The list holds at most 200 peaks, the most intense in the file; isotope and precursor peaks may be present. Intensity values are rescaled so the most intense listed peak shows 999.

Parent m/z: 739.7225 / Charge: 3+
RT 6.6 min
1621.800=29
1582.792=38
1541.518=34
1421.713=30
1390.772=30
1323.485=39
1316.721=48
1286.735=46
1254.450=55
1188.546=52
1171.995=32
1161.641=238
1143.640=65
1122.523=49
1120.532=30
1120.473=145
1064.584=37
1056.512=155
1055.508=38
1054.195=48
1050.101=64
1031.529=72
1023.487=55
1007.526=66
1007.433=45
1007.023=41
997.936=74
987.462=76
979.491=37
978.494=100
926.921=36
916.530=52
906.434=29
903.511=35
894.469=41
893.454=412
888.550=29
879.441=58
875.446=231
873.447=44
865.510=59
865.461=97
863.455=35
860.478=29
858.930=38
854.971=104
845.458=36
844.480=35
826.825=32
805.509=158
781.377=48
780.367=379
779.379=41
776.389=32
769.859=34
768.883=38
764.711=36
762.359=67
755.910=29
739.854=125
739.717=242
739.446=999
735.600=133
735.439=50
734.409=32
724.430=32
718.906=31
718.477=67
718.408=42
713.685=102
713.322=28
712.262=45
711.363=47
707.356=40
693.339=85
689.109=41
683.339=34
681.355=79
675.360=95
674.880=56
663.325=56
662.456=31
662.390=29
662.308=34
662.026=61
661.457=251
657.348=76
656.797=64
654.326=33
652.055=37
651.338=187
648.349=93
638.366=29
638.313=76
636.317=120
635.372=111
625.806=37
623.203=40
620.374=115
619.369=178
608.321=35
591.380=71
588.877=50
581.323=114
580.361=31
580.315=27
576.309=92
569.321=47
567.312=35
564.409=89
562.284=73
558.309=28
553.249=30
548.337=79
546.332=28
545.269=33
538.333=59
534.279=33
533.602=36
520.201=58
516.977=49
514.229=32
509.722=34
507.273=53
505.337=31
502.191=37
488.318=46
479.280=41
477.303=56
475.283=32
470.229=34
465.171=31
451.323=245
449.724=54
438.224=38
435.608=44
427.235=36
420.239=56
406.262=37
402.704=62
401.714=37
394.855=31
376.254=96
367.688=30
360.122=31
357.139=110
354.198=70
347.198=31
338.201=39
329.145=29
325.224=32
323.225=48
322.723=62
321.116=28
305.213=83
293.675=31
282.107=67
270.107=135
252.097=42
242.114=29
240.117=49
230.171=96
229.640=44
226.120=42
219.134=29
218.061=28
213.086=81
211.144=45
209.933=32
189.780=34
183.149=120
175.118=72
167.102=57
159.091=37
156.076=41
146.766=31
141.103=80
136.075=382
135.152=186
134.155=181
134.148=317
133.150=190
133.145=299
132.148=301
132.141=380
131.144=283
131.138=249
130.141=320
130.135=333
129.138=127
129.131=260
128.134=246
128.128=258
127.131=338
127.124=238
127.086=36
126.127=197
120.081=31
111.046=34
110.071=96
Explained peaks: 451.323 (y1 +K[+304.2071]), 564.409 (y2 +L), 661.457 (y3 +P), 718.477 (y4 +G), 805.509 (y5 +S), 475.283 (y7++ +GS), 1064.584 (y8 +D), 1161.641 (y9 +P), 581.323 (y9++), 420.239 (b1 +[+304.2071]-D), 507.273 (b2 +S), 636.317 (b3 +E), 693.339 (b4 +G), 780.367 (b5 +S), 893.454 (b6 +L), 1056.512 (b7 +Y), 322.723 (y3-NH3++), 1143.640 (y9-H2O), 762.359 (b5-H2O), 875.446 (b6-H2O), 479.280 (a2), 608.321 (a3), 865.461 (a6), 739.717 (prec+++), 242.114 (internal SGP), 270.107 (internal PDG), 329.145 (internal SSGP), 357.139 (internal PDGS), 136.075 (imm Y), 305.213 (intact tag), 126.127 (reporter), 127.124 (reporter), 127.131 (reporter), 128.128 (reporter), 128.134 (reporter), 129.131 (reporter), 129.138 (reporter), 130.135 (reporter), 130.141 (reporter), 131.138 (reporter), 131.144 (reporter), 132.141 (reporter), 132.148 (reporter), 133.145 (reporter), 133.150 (reporter), 134.148 (reporter), 134.155 (reporter), 135.152 (reporter), 323.225 (y3-NH3++ isotope), 781.377 (b5 isotope)
Proposed sequence: [+304.2071]-DSEGSLYPDGSSGPLK[+304.2071]
Posterior probability: 0.99
Lower-ranked matches: none
Calculated mass: 2216.1458 Da; Share of listed intensity explained: 51%; Bond coverage: 14 of 15; Source protein: Hephaestin (HEPH, Q9BQS7); Organism: Homo sapiens; Order taken from the database: G10-S11

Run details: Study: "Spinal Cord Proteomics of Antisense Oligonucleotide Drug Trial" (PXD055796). In terms of species, the sample is from Homo sapiens. Conditions of this sample: run type: fraction series; material: spinal cord tissue; extract: high-pH reversed-phase peptide fraction; fraction: 62. The protein sample was treated with trypsin for digestion. Fragment spectra were generated by HCD and measured on Orbitrap Astral.